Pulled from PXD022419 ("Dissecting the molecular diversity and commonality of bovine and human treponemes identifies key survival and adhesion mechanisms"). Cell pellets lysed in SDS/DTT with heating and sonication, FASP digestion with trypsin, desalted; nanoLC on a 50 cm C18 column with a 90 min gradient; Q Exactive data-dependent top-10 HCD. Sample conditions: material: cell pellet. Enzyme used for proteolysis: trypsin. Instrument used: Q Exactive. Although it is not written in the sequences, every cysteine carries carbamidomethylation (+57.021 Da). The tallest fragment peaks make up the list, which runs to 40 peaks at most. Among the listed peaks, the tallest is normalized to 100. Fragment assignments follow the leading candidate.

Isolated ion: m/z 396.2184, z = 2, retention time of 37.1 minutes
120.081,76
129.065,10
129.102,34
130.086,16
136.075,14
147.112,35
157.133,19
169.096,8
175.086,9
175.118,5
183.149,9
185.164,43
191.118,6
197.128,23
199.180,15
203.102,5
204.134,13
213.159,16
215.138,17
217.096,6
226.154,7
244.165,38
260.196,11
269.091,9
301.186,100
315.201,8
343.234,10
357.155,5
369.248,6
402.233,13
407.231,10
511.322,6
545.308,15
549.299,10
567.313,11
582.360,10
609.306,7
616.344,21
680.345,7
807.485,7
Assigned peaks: 147.112: y1 | 244.165: y2 | 315.201: y3 | 402.233: y4 | 549.299: y5 | 129.102: y1-H2O | 130.086: y1-NH3 | 226.154: y2-H2O | 215.138: a2 | 120.081: imm. F
Candidate sequences:
1. EIFSAPK | 0.99
PTMs: none | Chemical formula: C37H58N8O11 | Calculated monoisotopic mass: 790.4225 Da | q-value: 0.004 | Neutral mass: 790.422 Da | Order taken from the database: E1-I2